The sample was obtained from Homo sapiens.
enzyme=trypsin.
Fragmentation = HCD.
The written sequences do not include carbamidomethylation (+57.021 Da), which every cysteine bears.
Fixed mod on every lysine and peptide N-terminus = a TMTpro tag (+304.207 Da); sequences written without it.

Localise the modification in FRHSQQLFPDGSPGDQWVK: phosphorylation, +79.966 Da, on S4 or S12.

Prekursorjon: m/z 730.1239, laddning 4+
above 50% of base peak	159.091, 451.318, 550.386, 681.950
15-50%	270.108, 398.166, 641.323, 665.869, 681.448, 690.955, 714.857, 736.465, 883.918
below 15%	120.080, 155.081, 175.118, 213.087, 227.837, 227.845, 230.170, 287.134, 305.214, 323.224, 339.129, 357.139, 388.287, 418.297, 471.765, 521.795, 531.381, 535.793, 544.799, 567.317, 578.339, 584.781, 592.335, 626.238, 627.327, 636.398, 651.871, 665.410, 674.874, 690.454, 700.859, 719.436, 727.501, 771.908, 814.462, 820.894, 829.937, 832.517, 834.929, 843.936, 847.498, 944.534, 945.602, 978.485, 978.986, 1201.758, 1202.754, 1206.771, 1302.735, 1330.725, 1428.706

The modification must be on S4, not on S12, to fit b6(2+) at 584.781, b7(2+) at 641.323 and b8(2+) at 714.857. The modification is on S4: FRHS(ph)QQLFPDGSPGDQWVK.

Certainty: confident
Fragment matches: 451.318 [y1]; 550.386 [y2]; 736.465 [y3]; 567.317 [y7(2+)]; 584.781 [b6(2+)]; 641.323 [b7(2+)]; 1428.706 [b8]; 714.857 [b8(2+)]; 820.894 [b10(2+)]; 719.436 [y3-NH3]; 847.498 [y4-NH3]; 814.462 [b4-H3PO4]; 471.765 [b5-H3PO4(2+)]; 535.793 [b6-H3PO4(2+)]; 592.335 [b7-H3PO4(2+)]; 1330.725 [b8-H3PO4]; 665.869 [b8-H3PO4(2+)]; 771.908 [b10-H3PO4(2+)]; 843.936 [b12-H3PO4(2+)]; 883.918 [b12-H2O(2+)]; 978.485 [b15-H3PO4(2+)]; 155.081 [int(PG)]; 213.087 [int(PD)]; 270.108 [int(PDG)]; 357.139 [int(PDGS)]; 398.166 [int(PGDQ)]; 120.080 [F immonium]; 159.091 [W immonium]; 305.214 [whole tag]; 978.986 [b15-H3PO4(2+) M+1]